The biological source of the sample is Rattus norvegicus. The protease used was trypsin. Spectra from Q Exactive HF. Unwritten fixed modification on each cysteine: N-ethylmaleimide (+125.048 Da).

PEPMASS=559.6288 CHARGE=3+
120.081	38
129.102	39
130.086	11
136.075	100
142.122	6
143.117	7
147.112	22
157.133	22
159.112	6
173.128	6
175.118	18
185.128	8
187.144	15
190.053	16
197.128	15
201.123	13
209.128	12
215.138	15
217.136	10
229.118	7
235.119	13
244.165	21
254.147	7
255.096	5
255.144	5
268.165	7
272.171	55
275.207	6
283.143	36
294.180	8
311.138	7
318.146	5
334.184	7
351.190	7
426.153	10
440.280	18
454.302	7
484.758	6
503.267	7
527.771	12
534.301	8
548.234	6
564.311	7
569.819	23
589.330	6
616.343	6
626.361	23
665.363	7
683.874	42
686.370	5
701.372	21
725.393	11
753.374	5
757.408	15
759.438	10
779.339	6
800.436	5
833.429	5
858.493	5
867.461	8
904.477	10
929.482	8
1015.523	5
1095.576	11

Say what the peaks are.
ion	m/z
y1 +R	175.118
y2 +P	272.171
y7	725.393
y10++ +VSR	534.301
y11++ +A	569.819
y12++ +I	626.361
y13++ +D	683.874
y14++ +F	757.408
b2 +YF	311.138
y2-NH3	255.144
a2	283.143
internal IA-CO	157.133
internal IA	185.128
internal DI-CO	201.123
internal DI	229.118
internal PGL	268.165
Imm-F	120.081
Imm-Y	136.075

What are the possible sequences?
YFDIAVSRPGLGEPR
Confidence in the match: 99%

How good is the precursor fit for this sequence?
Theoretical m/z 559.6300; mass error -2.2 ppm.

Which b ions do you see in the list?
b2.

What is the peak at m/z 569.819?
m/z 569.819 corresponds to y11++, i.e. the last 11 residues (AVSRPGLGEPR), charge 2+.

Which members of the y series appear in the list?
y1, y2, y7, y10, y11, y12, y13 and y14.